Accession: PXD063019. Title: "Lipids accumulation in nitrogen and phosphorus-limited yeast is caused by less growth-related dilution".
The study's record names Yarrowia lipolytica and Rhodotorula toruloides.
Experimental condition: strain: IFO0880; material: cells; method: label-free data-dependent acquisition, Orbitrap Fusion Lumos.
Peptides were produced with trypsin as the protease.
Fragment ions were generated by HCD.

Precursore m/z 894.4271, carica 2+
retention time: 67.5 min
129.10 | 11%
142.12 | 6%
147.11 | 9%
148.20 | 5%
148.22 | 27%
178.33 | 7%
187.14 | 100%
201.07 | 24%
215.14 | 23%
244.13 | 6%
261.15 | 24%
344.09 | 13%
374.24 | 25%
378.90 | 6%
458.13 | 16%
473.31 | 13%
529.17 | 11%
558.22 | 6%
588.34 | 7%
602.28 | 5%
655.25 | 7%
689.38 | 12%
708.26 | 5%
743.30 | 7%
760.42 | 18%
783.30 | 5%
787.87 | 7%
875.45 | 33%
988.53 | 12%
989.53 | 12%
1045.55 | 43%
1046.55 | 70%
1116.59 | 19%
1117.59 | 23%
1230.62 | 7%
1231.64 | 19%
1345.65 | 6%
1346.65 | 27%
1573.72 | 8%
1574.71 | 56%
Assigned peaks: 147.11 [y1 +K], 261.15 [y2 +N], 374.24 [y3 +L], 473.31 [y4 +V], 588.34 [y5 +D], 689.38 [y6 +T], 760.42 [y7 +A], 875.45 [y8 +D], 988.53 [y9 +L], 1045.55 [y10 +G], 1116.59 [y11 +A], 1230.62 [y12 +N], 1345.65 [y13 +D], 1573.72 [y14 +C[Nethylmaleimide]], 215.14 [b2 +TI], 558.22 [b4 +C[Nethylmaleimide]D], 743.30 [b6 +NA], 129.10 [y1-H2O], 244.13 [y2-NH3], 655.25 [b5-NH3], 783.30 [b7-NH3], 187.14 [a2], 344.09 [internal-C[Nethylmaleimide]D], 458.13 [internal-C[Nethylmaleimide]DN], 529.17 [internal-C[Nethylmaleimide]DNA], 989.53 [y9 M+1], 1117.59 [y11 M+1]
Call: TIC[Nethylmaleimide]DNAGLDATDVLNK (secure, 99%)
Calculated monoisotopic mass: 1786.8407 Da; Precursor mass error: -0.6 ppm; Cleavages seen: 14 of 15; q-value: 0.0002; Neutral mass: 1786.840 Da; Residues the ladder does not order: T1-I2